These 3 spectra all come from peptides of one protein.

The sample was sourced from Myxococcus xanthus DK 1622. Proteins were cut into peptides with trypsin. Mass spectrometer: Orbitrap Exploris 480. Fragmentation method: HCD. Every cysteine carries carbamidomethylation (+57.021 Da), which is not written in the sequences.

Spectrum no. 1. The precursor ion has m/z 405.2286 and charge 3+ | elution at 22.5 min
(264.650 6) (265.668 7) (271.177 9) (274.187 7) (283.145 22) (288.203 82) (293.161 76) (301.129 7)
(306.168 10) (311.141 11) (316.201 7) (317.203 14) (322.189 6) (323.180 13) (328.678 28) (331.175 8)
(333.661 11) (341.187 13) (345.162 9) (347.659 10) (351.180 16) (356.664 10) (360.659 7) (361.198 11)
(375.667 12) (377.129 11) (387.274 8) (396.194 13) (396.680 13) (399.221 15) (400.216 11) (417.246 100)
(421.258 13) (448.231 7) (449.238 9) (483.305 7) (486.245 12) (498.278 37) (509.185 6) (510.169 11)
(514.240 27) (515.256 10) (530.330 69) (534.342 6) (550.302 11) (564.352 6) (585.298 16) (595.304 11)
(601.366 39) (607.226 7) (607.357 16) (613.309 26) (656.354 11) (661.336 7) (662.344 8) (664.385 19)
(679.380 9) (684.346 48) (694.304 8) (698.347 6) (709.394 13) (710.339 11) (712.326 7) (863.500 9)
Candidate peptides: {"GGVHYVALELR": "99%"}
What each peak is: 417.25 [y(3)], 288.20 [y(2)], 530.33 [y(4)], 684.35 [b(7)], 601.37 [y(5)], 514.24 [b(5)], 613.31 [b(6)], 351.18 [b(4)], 399.22 [b(8)^2], 323.18 [a(4)], 486.25 [a(5)], 400.22 [y(3)-NH3], 656.35 [a(7)], 595.30 [b(6)-H2O], 863.50 [y(7)], 271.18 [y(2)-NH3], 265.67 [y(4)^2], 301.13 [int. HY]

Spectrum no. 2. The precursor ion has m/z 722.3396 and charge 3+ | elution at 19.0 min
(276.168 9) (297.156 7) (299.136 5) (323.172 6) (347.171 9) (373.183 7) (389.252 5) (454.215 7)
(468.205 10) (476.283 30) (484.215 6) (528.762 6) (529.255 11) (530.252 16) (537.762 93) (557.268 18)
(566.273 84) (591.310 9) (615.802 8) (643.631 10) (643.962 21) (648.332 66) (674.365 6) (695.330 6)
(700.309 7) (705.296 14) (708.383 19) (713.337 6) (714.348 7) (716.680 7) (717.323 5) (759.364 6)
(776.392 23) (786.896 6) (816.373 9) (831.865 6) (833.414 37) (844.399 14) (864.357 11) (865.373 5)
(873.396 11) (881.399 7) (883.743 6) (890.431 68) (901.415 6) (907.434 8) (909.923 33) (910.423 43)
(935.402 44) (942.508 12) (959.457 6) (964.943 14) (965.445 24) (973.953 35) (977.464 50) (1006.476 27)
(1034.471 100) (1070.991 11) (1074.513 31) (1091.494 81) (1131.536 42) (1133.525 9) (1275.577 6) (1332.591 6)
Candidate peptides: {"AFQMDRDAVGPSGGQGDSLTR": "99%"}
What each peak is: 1034.47 [b(9)], 537.76 [y(11)^2], 566.27 [y(12)^2], 1091.49 [b(10)], 890.43 [y(9)], 648.33 [y(6)], 977.46 [y(10)], 935.40 [b(8)], 910.42 [y(18)^2 iso1], 1131.54 [y(12)], 833.41 [y(8)], 973.95 [y(19)^2], 909.92 [y(18)^2], 1074.51 [y(11)], 476.28 [y(4)], 1006.48 [a(9)], 965.45 [y(19)-NH3^2], 776.39 [y(7)], 557.27 [y(12)-H2O^2], 964.94 [y(19)-H2O^2], 844.40 [y(17)^2], 864.36 [b(7)], 529.26 [y(11)-NH3^2], 873.40 [y(9)-NH3], 468.21 [b(8)^2], 591.31 [y(5)], 347.17 [b(3)], 276.17 [y(2)], 615.80 [y(13)^2], 901.42 [y(18)-NH3^2], 528.76 [y(11)-H2O^2], 759.36 [y(7)-NH3], 786.90 [y(16)^2], 484.22 [int. PSGGQG], 959.46 [y(10)-H2O], 1332.59 [b(13)], 1275.58 [b(12)], 389.25 [y(3)], 299.14 [int. GPSG]

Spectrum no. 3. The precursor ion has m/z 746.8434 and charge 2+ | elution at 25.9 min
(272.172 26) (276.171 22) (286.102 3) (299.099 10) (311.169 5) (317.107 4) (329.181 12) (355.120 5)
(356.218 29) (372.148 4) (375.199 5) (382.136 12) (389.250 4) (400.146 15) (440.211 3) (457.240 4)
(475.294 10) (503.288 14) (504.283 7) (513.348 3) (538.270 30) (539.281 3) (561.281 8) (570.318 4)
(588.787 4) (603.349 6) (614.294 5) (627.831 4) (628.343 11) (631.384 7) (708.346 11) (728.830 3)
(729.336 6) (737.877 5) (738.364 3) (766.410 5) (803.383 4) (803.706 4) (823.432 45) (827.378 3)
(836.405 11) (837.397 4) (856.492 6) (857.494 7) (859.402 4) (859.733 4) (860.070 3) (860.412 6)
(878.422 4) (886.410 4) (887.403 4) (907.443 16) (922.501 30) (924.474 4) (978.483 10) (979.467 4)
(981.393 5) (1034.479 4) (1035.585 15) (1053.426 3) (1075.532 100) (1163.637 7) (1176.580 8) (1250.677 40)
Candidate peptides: {"DGGSTPAAQFWEAR": "99%"}
What each peak is: 1075.53 [y(9)], 538.27 [y(9)^2], 907.44 [y(7)], 400.15 [b(5)-H2O], 836.41 [y(6)], 708.35 [y(5)], 299.10 [b(4)-H2O], 978.48 [y(8)], 1176.58 [y(10)], 561.28 [y(4)], 375.20 [y(3)], 317.11 [b(4)]
Probably co-isolated: LQSQLVGYVTVER [z=2] - 329.18 [b(3)], 457.24 [b(4)], 603.35 [y(5)], 766.41 [y(6)], 823.43 [y(7)], 922.50 [y(8)], 1035.59 [y(9)], 1163.64 [y(10)], 1250.68 [y(11)]

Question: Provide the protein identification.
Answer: Uncharacterized protein (MXAN_1365, Q1DCK1).

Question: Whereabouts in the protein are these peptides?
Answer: DGGSTPAAQFWEAR (564-577), GGVHYVALELR (892-902), AFQMDRDAVGPSGGQGDSLTR (1088-1108).

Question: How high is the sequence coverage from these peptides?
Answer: In residues: 46 of 1494, or 3%.